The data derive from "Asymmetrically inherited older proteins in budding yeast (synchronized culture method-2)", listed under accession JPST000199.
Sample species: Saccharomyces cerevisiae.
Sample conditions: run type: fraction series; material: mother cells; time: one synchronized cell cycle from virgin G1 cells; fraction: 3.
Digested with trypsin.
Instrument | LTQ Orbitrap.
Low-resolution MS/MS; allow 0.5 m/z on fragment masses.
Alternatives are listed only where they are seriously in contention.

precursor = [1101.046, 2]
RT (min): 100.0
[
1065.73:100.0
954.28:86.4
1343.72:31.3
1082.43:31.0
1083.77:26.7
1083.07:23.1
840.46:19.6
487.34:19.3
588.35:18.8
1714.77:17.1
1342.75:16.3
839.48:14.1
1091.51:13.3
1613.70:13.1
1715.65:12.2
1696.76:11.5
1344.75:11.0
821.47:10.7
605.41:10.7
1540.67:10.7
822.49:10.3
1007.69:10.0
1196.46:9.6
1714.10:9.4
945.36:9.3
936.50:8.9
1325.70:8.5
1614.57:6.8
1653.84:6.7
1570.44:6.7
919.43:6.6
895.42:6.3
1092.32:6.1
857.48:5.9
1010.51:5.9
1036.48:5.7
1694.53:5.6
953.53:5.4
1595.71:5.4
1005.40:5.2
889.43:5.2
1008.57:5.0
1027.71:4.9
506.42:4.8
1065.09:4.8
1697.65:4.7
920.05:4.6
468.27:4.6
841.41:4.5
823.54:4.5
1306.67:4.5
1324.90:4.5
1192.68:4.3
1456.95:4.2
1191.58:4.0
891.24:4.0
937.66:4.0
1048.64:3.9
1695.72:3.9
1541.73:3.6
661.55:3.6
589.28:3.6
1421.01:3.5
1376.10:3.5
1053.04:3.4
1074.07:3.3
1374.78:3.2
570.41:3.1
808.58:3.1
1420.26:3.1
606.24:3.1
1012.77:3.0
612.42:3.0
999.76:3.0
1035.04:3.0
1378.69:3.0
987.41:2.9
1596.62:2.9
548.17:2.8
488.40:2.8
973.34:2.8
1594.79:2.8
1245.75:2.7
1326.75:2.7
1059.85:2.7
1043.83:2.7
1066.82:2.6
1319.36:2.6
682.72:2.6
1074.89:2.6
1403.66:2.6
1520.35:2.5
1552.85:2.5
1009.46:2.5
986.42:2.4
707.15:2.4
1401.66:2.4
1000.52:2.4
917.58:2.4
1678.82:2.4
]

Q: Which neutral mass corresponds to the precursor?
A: The calculation (m/z − 1.00728) × 2 returns 2200.077 Da.

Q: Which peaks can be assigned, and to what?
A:
808.58: y7
895.42: y8 +S
1010.51: y9 +D
1196.46: y10 +W
1325.70: y11 +E
1540.67: y13 +SQ
1653.84: y14 +I
954.28: y17(2+) +PGV
548.17: b5
661.55: b6 +I
1005.40: b9 +SQE
1191.58: b10 +W
1306.67: b11 +D
987.41: b9-H2O
1326.75: y11 13C
1541.73: y13 13C

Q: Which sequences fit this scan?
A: FFPGVISQEWDSTLTPNEK(+6.02)
Chance of being right: 0.98

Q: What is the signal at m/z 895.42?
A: At m/z 895.42: y8, corresponding to the last 8 residues (STLTPNEK), charge 1+.

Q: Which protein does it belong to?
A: Transcription factor tau 55 kDa subunit (TFC7, Q12415), residues 114 to 132.

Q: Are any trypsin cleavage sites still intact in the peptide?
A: No missed sites.